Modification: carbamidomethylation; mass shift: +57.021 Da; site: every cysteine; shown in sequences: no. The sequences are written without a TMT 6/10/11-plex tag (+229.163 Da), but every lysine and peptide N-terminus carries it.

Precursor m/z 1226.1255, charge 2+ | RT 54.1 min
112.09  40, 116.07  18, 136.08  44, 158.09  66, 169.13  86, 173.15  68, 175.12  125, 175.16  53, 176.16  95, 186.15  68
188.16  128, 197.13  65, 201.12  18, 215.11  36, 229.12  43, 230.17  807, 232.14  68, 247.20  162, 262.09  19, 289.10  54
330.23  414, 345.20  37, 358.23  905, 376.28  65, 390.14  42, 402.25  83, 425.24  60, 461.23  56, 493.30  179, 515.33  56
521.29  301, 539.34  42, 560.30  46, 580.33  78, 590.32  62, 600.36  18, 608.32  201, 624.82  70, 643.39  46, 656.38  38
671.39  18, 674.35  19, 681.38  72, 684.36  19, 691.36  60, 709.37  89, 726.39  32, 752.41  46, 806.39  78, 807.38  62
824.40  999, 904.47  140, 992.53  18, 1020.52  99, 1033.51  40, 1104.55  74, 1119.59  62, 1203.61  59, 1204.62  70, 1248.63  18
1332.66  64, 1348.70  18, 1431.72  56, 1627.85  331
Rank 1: QYSTDPVVEVAETCQLAVGR (prob. 99%)
Mods: only the fixed ones
Theoretical neutral mass: 2450.2314 Da
Protein: Deoxyhypusine hydroxylase (Dohh, Q99LN9)
Residues: 109-128
Species: Mus musculus
Order taken from the database: P6-V7, T13-C14, A17-V18
Marked peaks: 824.40 -> b5, 358.23 -> b1, 230.17 -> intact tag, 330.23 -> a1, 1627.85 -> y15, 521.29 -> b2, 608.32 -> b3, 493.30 -> a2, 904.47 -> y8, 175.12 -> y1, 1020.52 -> b7, 709.37 -> b4, 169.13 -> PV-CO internal, 402.25 -> y4, 806.39 -> b5-H2O, 580.33 -> a3, 1104.55 -> y10, 681.38 -> a4, 1204.62 -> y11 M+1, 232.14 -> y2, 158.09 -> y1-NH3, 197.13 -> PV internal, 1332.66 -> y12, 807.38 -> b5-NH3, 590.32 -> b3-H2O, 1119.59 -> b8, 425.24 -> PVVE internal, 691.36 -> b4-H2O, 1203.61 -> y11, 1431.72 -> y13, 515.33 -> y5, 289.10 -> CQ internal, 643.39 -> y6, 136.08 -> imm(Y), 229.12 -> VE internal, 390.14 -> TCQ internal, 1033.51 -> y9, 112.09 -> imm(R-NH3), 215.11 -> y2-NH3, 262.09 -> TC internal, 201.12 -> VE-CO internal, 992.53 -> a7, 1248.63 -> b9

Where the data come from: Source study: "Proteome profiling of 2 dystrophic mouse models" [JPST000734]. Sample from Mus musculus. Conditions of this sample: strain: C57BL/6 background; material: tibialis anterior muscle; health: mixed: healthy and Duchenne muscular dystrophy models; time: 16 weeks of age; multiplexed genotypes: wild type, mdx, mdx52 (3 mice each); fraction: IEF fraction 23. Enzymatic digestion was performed using trypsin. Instrument and fragmentation method: Q Exactive, HCD.